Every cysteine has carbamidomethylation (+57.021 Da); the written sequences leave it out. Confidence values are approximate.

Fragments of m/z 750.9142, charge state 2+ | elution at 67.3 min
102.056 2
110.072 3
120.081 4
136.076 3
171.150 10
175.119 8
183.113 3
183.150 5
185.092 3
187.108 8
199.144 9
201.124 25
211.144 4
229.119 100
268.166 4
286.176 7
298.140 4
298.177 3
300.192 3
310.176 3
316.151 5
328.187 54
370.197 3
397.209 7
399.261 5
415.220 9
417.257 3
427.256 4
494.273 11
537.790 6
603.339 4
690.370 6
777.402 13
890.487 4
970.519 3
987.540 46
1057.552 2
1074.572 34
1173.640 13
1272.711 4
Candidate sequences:
#1 VEVVSPLSSWK(gg)R (confidence 99%)
Bond coverage: 10 of 11
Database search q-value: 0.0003
Protein's organism: Homo sapiens
Marked peaks: {"y(1) +R": 175.119, "y(2) +K(gg)": 417.257, "y(3) +W": 603.339, "y(4) +S": 690.370, "y(5) +S": 777.402, "y(6) +L": 890.487, "y(7) +P": 987.540, "y(7)^2": 494.273, "y(8) +S": 1074.572, "y(8)^2": 537.790, "y(9) +V": 1173.640, "y(10) +V": 1272.711, "b(2) +VE": 229.119, "b(3) +V": 328.187, "b(4) +V": 427.256, "y(7)-NH3": 970.519, "y(8)-NH3": 1057.552, "b(3)-H2O": 310.176, "a(2)": 201.124, "a(3)": 300.192, "a(4)": 399.261, "internal VV-CO": 171.150, "internal PL-CO": 183.150, "internal SP": 185.092, "internal VS": 187.108, "internal VV": 199.144, "internal PL": 211.144, "internal VVS-H2O": 268.166, "internal VVS": 286.176, "internal SPL": 298.177, "internal EVVS": 415.220, "imm. E": 102.056}

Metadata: The origin of the sample is Homo sapiens. The sample: strain: U2OS; material: cells; treatment: MG132 (proteasome inhibitor); dose: 10 µM; time: 4 h; medium: DMEM with 10% fetal bovine serum; extract: diGly (K-ε-GG) antibody enrichment; fraction: pool P2. The protease here was trypsin. Acquisition: HCD on Q Exactive.